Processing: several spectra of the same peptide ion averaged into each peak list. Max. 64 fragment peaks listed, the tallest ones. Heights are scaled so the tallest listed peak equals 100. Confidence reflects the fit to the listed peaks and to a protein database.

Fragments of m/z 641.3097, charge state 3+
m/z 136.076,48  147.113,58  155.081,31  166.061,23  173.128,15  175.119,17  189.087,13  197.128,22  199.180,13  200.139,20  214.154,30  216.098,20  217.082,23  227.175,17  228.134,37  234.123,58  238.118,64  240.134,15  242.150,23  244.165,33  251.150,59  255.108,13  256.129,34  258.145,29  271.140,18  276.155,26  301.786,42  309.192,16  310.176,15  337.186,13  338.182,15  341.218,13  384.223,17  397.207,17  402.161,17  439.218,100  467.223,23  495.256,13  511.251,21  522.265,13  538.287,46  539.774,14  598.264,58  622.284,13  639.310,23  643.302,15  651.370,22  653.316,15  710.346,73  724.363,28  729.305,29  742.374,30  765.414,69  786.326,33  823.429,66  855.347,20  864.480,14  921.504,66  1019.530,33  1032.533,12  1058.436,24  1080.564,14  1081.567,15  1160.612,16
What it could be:
1) IHSEMMGSQGVNLVYEK | 99%
Modified residues: none
Chemical formula: C82H132N22O27S2
Calculated mass: 1920.9074 Da
Protein match: HTH-type transcriptional regulator EbgR (ebgR, P06846)
Position in protein: 287-303
Organism: Escherichia coli
Labelled peaks:
y1: 147.113
y2: 276.155
y3: 439.218
y4: 538.287
y5: 651.370
y6: 765.414
y7: 864.480
y8: 921.504
b2: 251.150
b3: 338.182
b4: 467.223
b5: 598.264
b6: 729.305
b7: 786.326
b10: 1058.436
y2-H2O: 258.145
y9-NH3: 1032.533
b8-H2O: 855.347
internal-SE-CO: 189.087
internal-NL-CO: 200.139
internal-SQ: 216.098
internal-SE: 217.082
internal-NL: 228.134
internal-GVN: 271.140
internal-GVNL: 384.223
imm Y: 136.076

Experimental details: The sample is from Escherichia coli. Fragmentation was carried out by HCD.